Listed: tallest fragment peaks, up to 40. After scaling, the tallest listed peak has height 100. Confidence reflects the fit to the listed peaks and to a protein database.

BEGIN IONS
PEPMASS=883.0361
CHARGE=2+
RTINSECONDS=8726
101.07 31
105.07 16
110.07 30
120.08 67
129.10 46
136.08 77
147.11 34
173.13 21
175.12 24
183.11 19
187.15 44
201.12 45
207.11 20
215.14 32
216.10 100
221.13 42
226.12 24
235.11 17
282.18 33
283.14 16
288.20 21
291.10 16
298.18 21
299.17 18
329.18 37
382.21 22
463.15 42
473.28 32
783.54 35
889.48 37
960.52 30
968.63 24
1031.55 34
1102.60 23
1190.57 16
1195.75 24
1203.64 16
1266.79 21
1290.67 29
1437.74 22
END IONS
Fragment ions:
mz,ion
147.11,y1 +K
783.54,y7
968.63,y9 +GQ
1195.75,y12 +GGI
1266.79,y13 +A
201.12,b2 +VT
129.10,y1-H2O
183.11,b2-H2O
282.18,b3-H2O
173.13,a2
283.14,internal-GQP
298.18,internal-PLS
299.17,internal-IGQ
329.18,internal-TVAG
101.07,immonium Q
Peptide call: VTVAGAAGGIGQPLSLLLK
Reliability: high
Competing matches: n/a
Modified residues: none; Calculated monoisotopic mass: 1764.0509 Da; Bond coverage: 6 of 18; Source protein: Malate dehydrogenase (MDH1-3, Q5A5S6); Taxon: Candida albicans; Neutral mass: 1764.058 Da

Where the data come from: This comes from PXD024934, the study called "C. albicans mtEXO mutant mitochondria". Sample source (organism): Candida albicans. Recorded for this sample: material: isolated mitochondria; extract: FASP trypsin digest. The proteins had been digested by trypsin. Data were collected with HCD fragmentation on LTQ Orbitrap Elite.